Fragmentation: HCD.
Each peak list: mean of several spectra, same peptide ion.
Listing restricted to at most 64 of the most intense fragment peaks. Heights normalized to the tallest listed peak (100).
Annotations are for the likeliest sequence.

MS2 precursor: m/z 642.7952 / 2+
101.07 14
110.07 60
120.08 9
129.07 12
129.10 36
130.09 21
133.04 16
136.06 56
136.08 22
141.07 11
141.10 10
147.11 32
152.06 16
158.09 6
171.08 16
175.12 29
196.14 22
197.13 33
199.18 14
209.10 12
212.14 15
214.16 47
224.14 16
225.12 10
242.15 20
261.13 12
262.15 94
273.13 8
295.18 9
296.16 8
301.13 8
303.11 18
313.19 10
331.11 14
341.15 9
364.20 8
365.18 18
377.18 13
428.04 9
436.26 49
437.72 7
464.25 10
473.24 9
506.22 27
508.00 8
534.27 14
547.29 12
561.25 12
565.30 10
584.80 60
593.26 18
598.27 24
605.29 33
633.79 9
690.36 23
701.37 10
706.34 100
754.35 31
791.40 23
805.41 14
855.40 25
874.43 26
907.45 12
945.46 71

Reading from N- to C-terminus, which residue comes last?
Arginine [R].

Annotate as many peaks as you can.
175.12 (y1); 262.15 (y2); 377.18 (y3); 506.22 (y4); 605.29 (y5); 706.34 (y6); 805.41 (y7); 242.15 (b2); 313.19 (b3); 158.09 (y1-17); 874.43 (y8-98); 437.72 (y8-98(2+)); 945.46 (y9-98); 473.24 (y9-98(2+)); 224.14 (b2-18); 225.12 (b2-17); 295.18 (b3-18); 296.16 (b3-17); 101.07 (a1); 214.16 (a2); 633.79 (p-18(2+))

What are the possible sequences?
QLAS(+79.97)VTVEDSR
Estimated probability: 0.99

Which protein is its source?
Ribosome-recycling factor (frr, P0A805), residues 53 to 63.

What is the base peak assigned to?
The signal at m/z 706.34 is annotated y6: the last 6 residues (TVEDSR), charge 1+.